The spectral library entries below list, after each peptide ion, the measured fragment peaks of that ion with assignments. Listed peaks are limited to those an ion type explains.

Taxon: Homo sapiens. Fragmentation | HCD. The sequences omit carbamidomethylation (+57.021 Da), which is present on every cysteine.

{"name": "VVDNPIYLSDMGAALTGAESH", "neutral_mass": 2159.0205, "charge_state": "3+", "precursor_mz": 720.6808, "mz": [101.071,102.055,104.053,110.072,129.066,136.076,156.077,157.134,159.077,171.149,173.129,183.150,185.129,197.128,199.145,201.087,201.123,211.144,215.139,225.097,243.109,314.170,372.150,428.214,440.212,443.185,500.209,601.258,638.349,696.330,714.341,785.383,801.411,856.418,913.438], "intensity": [166,246,538,336,85,476,749,285,73,403,86,199,188,72,340,187,205,139,196,210,602,82,161,182,79,71,716,1000,206,150,542,393,177,82,258], "ann": ["int GA-CO","imm E","imm M","imm H","int GA","imm Y","y1","int AL-CO","int TG","a2","int LS-CO","int PI-CO","int AL","int LT-H2O","b2","int AE","int LS","int PI","int LT","y2-H2O","y2","b3","y3","b4","int DNPI","y4","y5","y6","b6","y7-H2O","y7","y8","b7","y9","y10"]}
Chance of being right: 99%